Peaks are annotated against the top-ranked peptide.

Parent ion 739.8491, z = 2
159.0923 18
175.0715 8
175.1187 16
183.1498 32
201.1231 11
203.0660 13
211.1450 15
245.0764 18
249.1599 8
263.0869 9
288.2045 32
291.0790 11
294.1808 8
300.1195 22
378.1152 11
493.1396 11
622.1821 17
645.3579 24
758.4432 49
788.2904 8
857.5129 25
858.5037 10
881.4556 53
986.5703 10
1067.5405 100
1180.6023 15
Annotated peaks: y1 (175.1187); y2 (288.2045); y5 (645.3579); y6 (758.4432); y7 (857.5129); b2 (291.0790); b3 (378.1152); b4 (493.1396); b5 (622.1821); a2 (263.0869)
Top hit: C[+39.9949]FSDEVIIEDLR
Match confidence: 75%
Next best: other (confidence 25%)
Precursor neutral mass: 1477.684 Da

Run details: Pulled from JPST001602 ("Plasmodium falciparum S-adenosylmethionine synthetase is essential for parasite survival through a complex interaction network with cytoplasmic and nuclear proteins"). Conditions of this sample: organism: Plasmodium falciparum; strain: NF54; extract: streptavidin pull-down of biotinylated proteins; method: nanoLC-MS/MS Orbitrap Exploris 480 DDA positive mode. Digestion protease: trypsin. Precursor fragmentation: HCD.